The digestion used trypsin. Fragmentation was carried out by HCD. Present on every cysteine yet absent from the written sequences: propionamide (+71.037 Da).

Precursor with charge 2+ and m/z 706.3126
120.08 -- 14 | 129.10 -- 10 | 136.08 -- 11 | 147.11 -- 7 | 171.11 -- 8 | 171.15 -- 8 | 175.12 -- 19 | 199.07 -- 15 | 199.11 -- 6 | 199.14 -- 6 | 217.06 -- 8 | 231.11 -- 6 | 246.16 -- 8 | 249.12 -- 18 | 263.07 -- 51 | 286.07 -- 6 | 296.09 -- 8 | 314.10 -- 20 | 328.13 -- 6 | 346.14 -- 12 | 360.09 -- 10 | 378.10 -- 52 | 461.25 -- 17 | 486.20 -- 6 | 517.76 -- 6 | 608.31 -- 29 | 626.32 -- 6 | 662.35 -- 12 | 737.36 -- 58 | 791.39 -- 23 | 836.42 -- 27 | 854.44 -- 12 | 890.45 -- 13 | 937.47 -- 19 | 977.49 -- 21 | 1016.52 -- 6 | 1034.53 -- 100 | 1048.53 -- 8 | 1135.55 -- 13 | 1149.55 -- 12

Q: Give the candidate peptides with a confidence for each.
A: {"M(+15.99)DDPTVAFSQER": 0.99}

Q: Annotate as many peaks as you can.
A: 120.08 (imm(F)), 171.11 (internal VA), 175.12 (y1+), 199.07 (b2-CH4SO+), 199.11 (internal PT), 263.07 (b2+), 314.10 (b3-CH4SO+), 360.09 (b3-H2O+), 378.10 (b3+), 517.76 (y9++), 737.36 (y6+), 836.42 (y7+), 937.47 (y8+), 1034.53 (y9+), 1149.55 (y10+)

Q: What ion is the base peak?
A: At m/z 1034.53: y9+, corresponding to the last 9 residues (PTVAFSQER), charge 1+.

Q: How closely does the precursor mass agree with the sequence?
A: Referenced to the computed m/z of 706.3115, the error is +1.5 ppm.